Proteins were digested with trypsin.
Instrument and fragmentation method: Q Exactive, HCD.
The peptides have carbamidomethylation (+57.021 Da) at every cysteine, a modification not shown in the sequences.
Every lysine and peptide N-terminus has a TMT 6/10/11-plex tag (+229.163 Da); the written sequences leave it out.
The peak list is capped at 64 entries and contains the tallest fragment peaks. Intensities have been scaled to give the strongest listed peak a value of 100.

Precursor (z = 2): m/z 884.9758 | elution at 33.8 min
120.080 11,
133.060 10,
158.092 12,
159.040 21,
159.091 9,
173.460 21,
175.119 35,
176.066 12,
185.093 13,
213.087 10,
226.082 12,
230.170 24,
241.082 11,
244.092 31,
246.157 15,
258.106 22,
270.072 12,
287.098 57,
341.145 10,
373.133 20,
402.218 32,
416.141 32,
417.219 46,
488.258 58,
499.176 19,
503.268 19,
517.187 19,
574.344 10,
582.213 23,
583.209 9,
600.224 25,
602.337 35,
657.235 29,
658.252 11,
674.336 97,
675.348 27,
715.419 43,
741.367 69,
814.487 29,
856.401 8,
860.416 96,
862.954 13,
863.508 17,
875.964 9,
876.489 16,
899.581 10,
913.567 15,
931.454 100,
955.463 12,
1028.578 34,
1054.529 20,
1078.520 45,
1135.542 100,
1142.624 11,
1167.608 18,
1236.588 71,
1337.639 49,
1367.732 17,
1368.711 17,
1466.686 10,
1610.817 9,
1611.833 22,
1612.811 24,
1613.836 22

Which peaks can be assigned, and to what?
imm F (120.080) | y1-NH3 (158.092) | y1 (175.119) | cleaved tag (230.170) | b2 (402.218) | b3 (503.268) | b4 (602.337) | b5 (715.419) | y6 (741.367) | b6 (814.487) | y7 (856.401) | p-H2O^2 (875.964) | y8 (955.463) | b8 (1028.578) | y9 (1054.529) | b9 (1142.624) | y10 (1167.608) | y12 (1367.732)

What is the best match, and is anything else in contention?
* GDTVIVVDNFFTGR (confidence 99%)